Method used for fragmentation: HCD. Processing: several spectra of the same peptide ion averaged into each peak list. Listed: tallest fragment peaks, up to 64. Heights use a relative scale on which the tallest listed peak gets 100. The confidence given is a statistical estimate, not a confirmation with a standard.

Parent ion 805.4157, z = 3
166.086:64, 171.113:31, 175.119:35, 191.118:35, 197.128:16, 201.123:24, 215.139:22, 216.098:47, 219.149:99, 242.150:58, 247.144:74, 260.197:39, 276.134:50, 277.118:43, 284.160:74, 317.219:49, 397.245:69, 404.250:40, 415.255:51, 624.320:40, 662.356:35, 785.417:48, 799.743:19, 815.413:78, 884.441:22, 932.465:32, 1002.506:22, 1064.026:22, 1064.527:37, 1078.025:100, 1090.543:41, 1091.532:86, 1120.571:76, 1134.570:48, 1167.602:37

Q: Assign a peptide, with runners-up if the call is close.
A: FVFPRPMTDRPGLDFSFSGLK - high

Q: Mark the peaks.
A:
260.197: y2
317.219: y3
404.250: y4
785.417: y7
1167.602: y11
662.356: y12^2
884.441: y16^2
247.144: b2
1091.532: b9
624.320: b10^2
815.413: b14^2
932.465: b16^2
1078.025: b19^2
1134.570: b20^2
1002.506: y18-NH3^2
219.149: a2
799.743: parent-NH3^3
171.113: int GL

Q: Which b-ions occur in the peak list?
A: b2, b9, b10, b14, b16, b19 and b20.

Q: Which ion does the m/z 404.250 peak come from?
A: Peak m/z 404.250 -> y4: the last 4 residues (SGLK), charge 1+.

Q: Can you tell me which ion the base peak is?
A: m/z 1078.025 = b19^2; the first 19 residues (FVFPRPMTDRPGLDFSFSG), charge 2+.

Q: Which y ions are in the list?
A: y2, y3, y4, y7, y11, y12 and y16.